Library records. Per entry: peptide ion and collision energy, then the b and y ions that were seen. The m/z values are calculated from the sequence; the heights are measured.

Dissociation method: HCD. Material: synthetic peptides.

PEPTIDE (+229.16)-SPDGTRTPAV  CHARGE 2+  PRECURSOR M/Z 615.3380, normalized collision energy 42
<peaks>
118.0863 : 3 y1
189.1234 : 3 y2
286.1761 : 35 y3
317.2022 : 67 b1
387.2238 : 8 y4
422.2297 : 31 b6²⁺
472.7536 : 4 b7²⁺
529.2819 : 80 b3
543.3250 : 7 y5
556.7985 : 7 b9²⁺
586.3034 : 14 b4
687.3511 : 9 b5
701.3940 : 100 y7
816.4210 : 25 y8
913.4738 : 27 y9
</peaks>

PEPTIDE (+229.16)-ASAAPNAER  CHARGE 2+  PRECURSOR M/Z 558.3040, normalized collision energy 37
<peaks>
175.1190 : 84 y1
301.2073 : 19 b1
388.2393 : 13 b2
459.2765 : 26 b3
530.3136 : 100 b4
586.2944 : 25 y5
657.3315 : 13 y6
728.3686 : 11 y7
741.4092 : 22 b6
812.4464 : 17 b7
815.4006 : 34 y8
941.4890 : 25 b8
</peaks>

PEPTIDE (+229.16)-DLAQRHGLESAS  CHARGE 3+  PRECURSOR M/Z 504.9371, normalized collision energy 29
<peaks>
106.0499 : 33 y1
177.0870 : 15 y2
264.1190 : 3 y3
345.1971 : 7 b1
407.2426 : 10 b5²⁺
475.7721 : 11 b6²⁺
504.2828 : 40 b7²⁺
529.3184 : 2 b3
560.8249 : 36 b8²⁺
584.8071 : 3 y11²⁺
625.3462 : 86 b9²⁺
668.8622 : 100 b10²⁺
704.3807 : 61 b11²⁺
</peaks>

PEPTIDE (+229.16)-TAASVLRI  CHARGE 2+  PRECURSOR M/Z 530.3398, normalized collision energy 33
<peaks>
132.1019 : 6 y1
288.2030 : 6 y2
331.2179 : 25 b1
401.2871 : 2 y3
402.2550 : 10 b2
464.7925 : 100 b7²⁺
473.2921 : 60 b3
560.3242 : 38 b4
587.3875 : 6 y5
658.4246 : 12 y6
659.3926 : 68 b5
729.4617 : 26 y7
772.4766 : 28 b6
</peaks>

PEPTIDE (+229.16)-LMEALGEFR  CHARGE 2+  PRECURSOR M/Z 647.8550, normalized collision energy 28
<peaks>
175.1190 : 17 y1
322.1874 : 100 y2
343.2543 : 22 b1
474.2948 : 8 b2
508.2514 : 3 y4
603.3373 : 19 b3
621.3355 : 4 y5
674.3745 : 11 b4
692.3726 : 16 y6
787.4586 : 12 b5
821.4152 : 5 y7
844.4800 : 9 b6
952.4557 : 15 y8
973.5226 : 52 b7
1120.5909 : 7 b8
</peaks>

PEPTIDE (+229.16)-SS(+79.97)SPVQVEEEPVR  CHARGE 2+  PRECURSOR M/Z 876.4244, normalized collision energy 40
<peaks>
175.1190 : 77 y1
317.2022 : 42 b1
371.2401 : 100 y3
484.2006 : 4 b2
500.2827 : 40 y4
629.3253 : 27 y5
758.3679 : 7 y6
857.4363 : 10 y7
895.4124 : 8 b6
985.4949 : 9 y8
1084.5634 : 5 y9
1181.6161 : 34 y10
1268.6481 : 15 y11
</peaks>

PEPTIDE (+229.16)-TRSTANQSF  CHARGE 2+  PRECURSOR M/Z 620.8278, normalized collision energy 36
<peaks>
166.0863 : 38 y1
253.1183 : 32 y2
373.7216 : 9 b5²⁺
430.7430 : 47 b6²⁺
494.7723 : 100 b7²⁺
538.2883 : 67 b8²⁺
675.3987 : 4 b4
746.4358 : 17 b5
860.4788 : 68 b6
910.4377 : 6 y8
988.5374 : 27 b7
1075.5693 : 6 b8
</peaks>

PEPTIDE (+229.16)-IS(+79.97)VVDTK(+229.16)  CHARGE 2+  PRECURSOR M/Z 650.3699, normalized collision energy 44
<peaks>
343.2543 : 44 b1
376.2757 : 41 y1
477.3234 : 100 y2
510.2526 : 3 b2
592.3503 : 27 y3
691.4188 : 16 y4
790.4872 : 5 y5
</peaks>

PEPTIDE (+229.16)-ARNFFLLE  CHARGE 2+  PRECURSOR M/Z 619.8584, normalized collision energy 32
<peaks>
148.0604 : 9 y1
261.1445 : 23 y2
359.7135 : 6 b4²⁺
433.2477 : 36 b5²⁺
457.3084 : 2 b2
489.7898 : 100 b6²⁺
546.3318 : 91 b7²⁺
571.3514 : 2 b3
718.4198 : 3 b4
865.4882 : 19 b5
938.5094 : 2 y7
978.5723 : 37 b6
1091.6564 : 5 b7
</peaks>

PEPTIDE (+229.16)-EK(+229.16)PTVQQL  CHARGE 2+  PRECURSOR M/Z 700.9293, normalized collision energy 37
<peaks>
132.1019 : 3 y1
260.1605 : 6 y2
359.2128 : 13 b1
388.2191 : 2 y3
457.7892 : 33 b4²⁺
507.3234 : 45 b5²⁺
571.3527 : 100 b6²⁺
635.3820 : 50 b7²⁺
685.3879 : 6 y6
716.4707 : 17 b2
914.5712 : 9 b4
1013.6395 : 13 b5
1042.6458 : 4 y7
1141.6981 : 10 b6
</peaks>